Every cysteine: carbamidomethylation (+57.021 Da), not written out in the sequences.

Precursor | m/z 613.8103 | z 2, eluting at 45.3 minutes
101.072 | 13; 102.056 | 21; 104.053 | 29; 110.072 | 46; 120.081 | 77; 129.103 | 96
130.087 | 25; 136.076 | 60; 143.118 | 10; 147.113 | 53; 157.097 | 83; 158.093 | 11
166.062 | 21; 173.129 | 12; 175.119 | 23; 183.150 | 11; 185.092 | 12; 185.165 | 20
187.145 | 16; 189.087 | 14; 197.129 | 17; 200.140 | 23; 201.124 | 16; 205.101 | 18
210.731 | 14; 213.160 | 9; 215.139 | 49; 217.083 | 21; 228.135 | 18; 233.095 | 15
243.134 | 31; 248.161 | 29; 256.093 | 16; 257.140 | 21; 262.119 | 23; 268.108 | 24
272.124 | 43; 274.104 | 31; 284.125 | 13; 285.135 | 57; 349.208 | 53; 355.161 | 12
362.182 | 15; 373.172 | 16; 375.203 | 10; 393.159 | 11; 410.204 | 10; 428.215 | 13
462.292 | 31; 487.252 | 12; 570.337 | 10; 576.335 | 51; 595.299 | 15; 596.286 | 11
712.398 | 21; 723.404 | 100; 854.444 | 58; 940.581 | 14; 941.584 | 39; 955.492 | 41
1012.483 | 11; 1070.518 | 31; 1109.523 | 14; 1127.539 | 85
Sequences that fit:
1. VGDTMFNLTTK (confidence 0.99)
Precursor mass error: +3.9 ppm
Share of listed intensity explained: 66%
Source protein: Sorting nexin-2 (LOC116297462, A0A6P8IA27)
Labelled peaks:
y1 +K 147.113
y2 +T 248.161
y3 +T 349.208
y4 +L 462.292
y5 +N 576.335
y6 +F 723.404
y7 +M 854.444
y8 +T 955.492
y9 +D 1070.518
y10 +G 1127.539
b2 +VG 157.097
b3 +D 272.124
b4 +T 373.172
y1-NH3 130.087
y10-H2O 1109.523
b4-H2O 355.161
a2 129.103
int LT-CO 187.145
int DT-CO 189.087
int LT-H2O 197.129
int NL-CO 200.140
int TM-CO 205.101
int LT 215.139
int DT 217.083
int NL 228.135
int TM 233.095
int GDT-H2O 256.093
int FN 262.119
int GDT 274.104
int FNL 375.203
int MFN 393.159
imm(M) 104.053
imm(F) 120.081

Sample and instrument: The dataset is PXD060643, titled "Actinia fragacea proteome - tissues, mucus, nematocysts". The specimen is from Actinia fragacea. Conditions of this sample: extract: SDT buffer protein extract, trypsin digest. Digestion protease: trypsin. Spectra were acquired by HCD fragmentation; the instrument was Q Exactive HF.